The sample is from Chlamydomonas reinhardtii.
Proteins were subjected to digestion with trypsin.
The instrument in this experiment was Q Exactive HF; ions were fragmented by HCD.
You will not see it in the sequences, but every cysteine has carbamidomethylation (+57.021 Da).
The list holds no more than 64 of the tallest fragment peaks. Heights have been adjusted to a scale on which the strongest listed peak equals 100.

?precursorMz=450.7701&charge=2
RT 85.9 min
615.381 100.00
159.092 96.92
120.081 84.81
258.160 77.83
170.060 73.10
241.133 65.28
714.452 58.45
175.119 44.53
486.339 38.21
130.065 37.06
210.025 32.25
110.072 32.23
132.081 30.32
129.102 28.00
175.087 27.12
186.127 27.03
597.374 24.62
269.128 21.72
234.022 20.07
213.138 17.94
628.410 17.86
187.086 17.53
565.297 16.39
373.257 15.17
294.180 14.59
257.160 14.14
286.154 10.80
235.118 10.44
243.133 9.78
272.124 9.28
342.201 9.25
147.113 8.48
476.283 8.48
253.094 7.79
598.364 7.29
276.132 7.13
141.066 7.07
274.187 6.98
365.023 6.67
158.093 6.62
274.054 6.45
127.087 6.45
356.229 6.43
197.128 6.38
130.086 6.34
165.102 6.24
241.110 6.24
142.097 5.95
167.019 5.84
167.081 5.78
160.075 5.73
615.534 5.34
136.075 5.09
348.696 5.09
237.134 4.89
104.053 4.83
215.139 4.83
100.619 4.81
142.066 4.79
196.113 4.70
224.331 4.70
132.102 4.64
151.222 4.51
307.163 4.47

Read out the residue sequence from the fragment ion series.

Given a precursor m/z of 450.7701 and a charge of 2+, the neutral mass equals 899.526 Da.

Stepping through the y ions from the C-terminus, beginning from water plus a proton (19.018):
y1 175.119: +156.101 = R
y2 274.187: +99.068 = V
y3 373.257: +99.070 = V
y4 486.339: +113.082 = L/I
y5 615.381: +129.042 = E
y6 714.452: +99.071 = V
Subtract the last y ion from the whole peptide (MH+): 186.08 = W

The peptide assignment is WVELVVR, for which the calculated mass is 899.523 Da. The mass differences alone cannot distinguish L from I.

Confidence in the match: 99%
Ion assignments: 175.119 y1, 274.187 y2, 373.257 y3, 486.339 y4, 615.381 y5, 714.452 y6, 286.154 b2, 158.093 y1-NH3, 257.160 y2-NH3, 356.229 y3-NH3, 597.374 y5-H2O, 258.160 a2, 342.201 int VEL, 159.092 imm. W